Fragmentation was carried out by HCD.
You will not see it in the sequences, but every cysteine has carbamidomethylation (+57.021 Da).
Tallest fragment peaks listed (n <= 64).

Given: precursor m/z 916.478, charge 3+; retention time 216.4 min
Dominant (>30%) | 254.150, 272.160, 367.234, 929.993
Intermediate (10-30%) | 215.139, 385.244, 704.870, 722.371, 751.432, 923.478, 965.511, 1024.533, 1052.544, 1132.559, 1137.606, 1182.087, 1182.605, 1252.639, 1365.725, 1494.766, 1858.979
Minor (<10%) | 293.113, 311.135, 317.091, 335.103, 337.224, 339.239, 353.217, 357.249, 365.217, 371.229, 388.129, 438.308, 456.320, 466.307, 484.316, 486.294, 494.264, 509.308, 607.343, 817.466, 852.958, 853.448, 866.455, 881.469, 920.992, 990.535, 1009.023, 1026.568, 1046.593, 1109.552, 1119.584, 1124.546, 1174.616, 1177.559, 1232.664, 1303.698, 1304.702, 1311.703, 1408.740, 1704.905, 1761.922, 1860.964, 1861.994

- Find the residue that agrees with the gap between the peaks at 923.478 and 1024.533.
  The separation is 101.055, consistent with threonine (T) at residue mass 101.048.

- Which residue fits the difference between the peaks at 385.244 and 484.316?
  A residue mass of 99.068, that of valine (V), matches the observed gap of 99.072.

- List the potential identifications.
  GLTLVCSSAPGPLELDLTGDLESFKK, probability 99%

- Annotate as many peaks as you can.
  215.14 = int(LT), 254.15 = b3-H2O, 272.16 = b3, 317.09 = int(CSS-H2O), 335.10 = int(CSS), 357.25 = a4, 365.22 = int(PGPL), 367.23 = b4-H2O, 385.24 = b4, 456.32 = a5, 466.31 = b5-H2O, 484.32 = b5, 494.26 = int(PGPLE), 509.31 = y4, 607.34 = int(PGPLEL), 751.43 = y6, 852.96 = y15(2+), 866.46 = y7, 881.47 = y16(2+), 920.99 = y17-H2O(2+), 923.48 = y8, 929.99 = y17(2+), 965.51 = y18(2+), 1009.02 = y19(2+), 1024.53 = y9, 1052.54 = y20(2+), 1132.56 = y21(2+), 1137.61 = y10, 1182.09 = y22(2+), 1252.64 = y11, 1365.73 = y12, 1494.77 = y13, 1704.91 = y15, 1761.92 = y16, 1858.98 = y17
Likely interfering peptide: ANIDLALEQGDALALFR [z=2] - 990.54 = y9, 1119.58 = y10, 1232.66 = y11, 1303.70 = y12